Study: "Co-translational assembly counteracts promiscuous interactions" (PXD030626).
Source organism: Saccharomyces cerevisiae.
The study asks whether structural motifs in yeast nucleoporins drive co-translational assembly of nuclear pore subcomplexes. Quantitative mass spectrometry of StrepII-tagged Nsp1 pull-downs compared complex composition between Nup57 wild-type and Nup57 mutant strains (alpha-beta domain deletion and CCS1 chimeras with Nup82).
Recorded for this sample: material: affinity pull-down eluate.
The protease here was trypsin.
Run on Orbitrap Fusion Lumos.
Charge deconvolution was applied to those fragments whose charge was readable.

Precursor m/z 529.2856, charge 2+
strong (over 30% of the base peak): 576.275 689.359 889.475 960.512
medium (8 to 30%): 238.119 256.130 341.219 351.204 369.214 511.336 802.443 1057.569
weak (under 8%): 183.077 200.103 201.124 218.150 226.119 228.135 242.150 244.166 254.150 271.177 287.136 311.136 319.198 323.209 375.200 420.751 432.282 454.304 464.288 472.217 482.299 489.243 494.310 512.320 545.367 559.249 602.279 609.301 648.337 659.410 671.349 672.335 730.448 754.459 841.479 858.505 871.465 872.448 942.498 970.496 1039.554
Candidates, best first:
  PASILSNAER, probability 99%
Modified residues: none
Calculated monoisotopic mass: 1056.5564 Da
Error: +0.3 ppm
Bond coverage: 7 of 9
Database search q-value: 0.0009
From protein: Eukaryotic translation initiation factor 3 subunit B (PRT1, P06103)
Position in protein: 664-673
Neutral mass: 1056.557 Da
Order not shown by the fragments: A8-R10
Assignments:
375.200,y3+
489.243,y4+
576.275,y5+
689.359,y6+
802.443,y7+
889.475,y8+
960.512,y9+
256.130,b3+
369.214,b4+
482.299,b5+
287.136,y2-NH3+
472.217,y4-NH3+
559.249,y5-NH3+
671.349,y6-H2O+
672.335,y6-NH3+
871.465,y8-H2O+
872.448,y8-NH3+
942.498,y9-H2O+
238.119,b3-H2O+
351.204,b4-H2O+
464.288,b5-H2O+
228.135,a3+
341.219,a4+
454.304,a5+
1057.569,prec+
201.124,SI internal